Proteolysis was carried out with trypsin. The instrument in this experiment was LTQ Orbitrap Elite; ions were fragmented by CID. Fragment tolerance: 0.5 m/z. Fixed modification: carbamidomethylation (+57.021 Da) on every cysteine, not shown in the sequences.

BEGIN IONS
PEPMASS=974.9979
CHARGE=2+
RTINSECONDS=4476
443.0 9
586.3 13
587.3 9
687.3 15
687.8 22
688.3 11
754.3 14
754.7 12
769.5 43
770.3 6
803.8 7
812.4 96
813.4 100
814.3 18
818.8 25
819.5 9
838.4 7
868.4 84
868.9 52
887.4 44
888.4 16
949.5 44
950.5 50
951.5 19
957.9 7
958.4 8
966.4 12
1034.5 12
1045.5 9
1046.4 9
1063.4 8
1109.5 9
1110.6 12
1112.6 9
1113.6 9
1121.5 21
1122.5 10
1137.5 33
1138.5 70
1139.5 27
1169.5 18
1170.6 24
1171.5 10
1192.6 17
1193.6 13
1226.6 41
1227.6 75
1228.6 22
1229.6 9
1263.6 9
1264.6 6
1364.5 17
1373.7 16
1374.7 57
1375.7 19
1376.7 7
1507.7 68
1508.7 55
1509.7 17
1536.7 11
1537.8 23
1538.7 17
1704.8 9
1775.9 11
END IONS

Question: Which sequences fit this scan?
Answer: VDVVYFGGYHPEGGLLAR (confidence 0.99)

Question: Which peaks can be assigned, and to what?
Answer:
y6: 586.3
y8: 812.4
y9: 949.5
y10: 1112.6
y11: 1169.5
y12: 1226.6
y13: 1373.7
y13(2+): 687.3
y14: 1536.7
y16(2+): 868.4
b10: 1137.5
b8-H2O: 819.5